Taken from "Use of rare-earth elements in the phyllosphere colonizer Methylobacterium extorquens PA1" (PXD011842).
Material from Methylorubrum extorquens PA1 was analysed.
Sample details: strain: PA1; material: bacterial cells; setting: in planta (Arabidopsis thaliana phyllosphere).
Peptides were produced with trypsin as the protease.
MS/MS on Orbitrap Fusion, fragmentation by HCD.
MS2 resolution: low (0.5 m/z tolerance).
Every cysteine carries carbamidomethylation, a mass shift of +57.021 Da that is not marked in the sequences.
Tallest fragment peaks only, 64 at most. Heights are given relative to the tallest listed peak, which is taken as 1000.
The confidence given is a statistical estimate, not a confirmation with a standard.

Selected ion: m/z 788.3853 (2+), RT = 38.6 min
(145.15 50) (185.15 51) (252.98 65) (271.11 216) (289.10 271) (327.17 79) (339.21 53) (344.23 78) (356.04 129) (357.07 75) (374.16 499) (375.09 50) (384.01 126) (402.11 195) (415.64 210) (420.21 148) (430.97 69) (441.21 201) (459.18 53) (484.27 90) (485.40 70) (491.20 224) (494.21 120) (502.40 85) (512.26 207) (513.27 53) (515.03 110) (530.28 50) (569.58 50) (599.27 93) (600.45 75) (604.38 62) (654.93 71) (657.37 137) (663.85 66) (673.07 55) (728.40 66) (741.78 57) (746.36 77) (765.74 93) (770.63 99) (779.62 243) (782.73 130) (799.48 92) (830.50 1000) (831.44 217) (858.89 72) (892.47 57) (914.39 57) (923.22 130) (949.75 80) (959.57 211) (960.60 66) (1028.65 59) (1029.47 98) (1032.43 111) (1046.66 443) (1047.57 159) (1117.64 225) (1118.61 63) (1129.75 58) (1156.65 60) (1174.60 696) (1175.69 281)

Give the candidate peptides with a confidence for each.
* SGSGIGASEPEIAASSR: 0.99

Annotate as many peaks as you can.
b2 = 145.15; b4-H2O = 271.11; b4 = 289.10; a5 = 374.16; b5 = 402.11; y8^2+ = 415.64; y4 = 420.21; b6-H2O = 441.21; b6 = 459.18; y5 = 491.20; a7 = 502.40; b7-H2O = 512.26; b7-H2O iso1 = 513.27; y10-H2O^2+ = 515.03; b7 = 530.28; b8-H2O = 599.27; y6 = 604.38; y14^2+ = 673.07; b9-H2O = 728.40; b9 = 746.36; p-H2O^2+ = 779.62; y8 = 830.50; y8 iso1 = 831.44; y9 = 959.57; y9 iso1 = 960.60; y10-H2O = 1028.65; y10-NH3 = 1029.47; y10 = 1046.66; y10 iso1 = 1047.57; y11 = 1117.64; y11 iso1 = 1118.61; y12 = 1174.60; y12 iso1 = 1175.69

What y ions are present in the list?
y4, y5, y6, y8, y9, y10, y11, y12 and y14.

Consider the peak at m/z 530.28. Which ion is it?
m/z 530.28: b7, the first 7 residues (SGSGIGA), charge 1+.

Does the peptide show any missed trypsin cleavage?
The peptide contains none.

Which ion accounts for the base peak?
The ion y8 accounts for m/z 830.50: the last 8 residues (PEIAASSR), charge 1+.